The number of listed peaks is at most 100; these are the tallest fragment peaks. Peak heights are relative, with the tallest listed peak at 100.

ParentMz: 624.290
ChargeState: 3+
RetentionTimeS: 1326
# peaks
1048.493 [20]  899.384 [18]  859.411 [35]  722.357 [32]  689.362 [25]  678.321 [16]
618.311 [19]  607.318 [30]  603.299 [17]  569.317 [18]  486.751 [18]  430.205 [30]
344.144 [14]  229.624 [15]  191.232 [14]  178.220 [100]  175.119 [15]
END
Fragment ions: [(175.12, "y1 +R"), (607.32, "y5"), (722.36, "y6 +D"), (859.41, "y7 +H"), (430.21, "y7++"), (486.75, "y8++ +I"), (899.38, "b9")]
Suggested sequence: SGGLHNDM[Oxidation]AIHDFDVAR
Probability: 90%
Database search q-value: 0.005
Neutral mass: 1869.848 Da

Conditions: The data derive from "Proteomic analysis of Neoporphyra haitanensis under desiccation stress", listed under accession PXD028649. Species sampled: Pyropia haitanensis. The sample: material: thalli; treatment: desiccation to 5% relative water content. Proteins were digested with trypsin. Peptides were fragmented with HCD and the spectra were recorded on Orbitrap Fusion Lumos.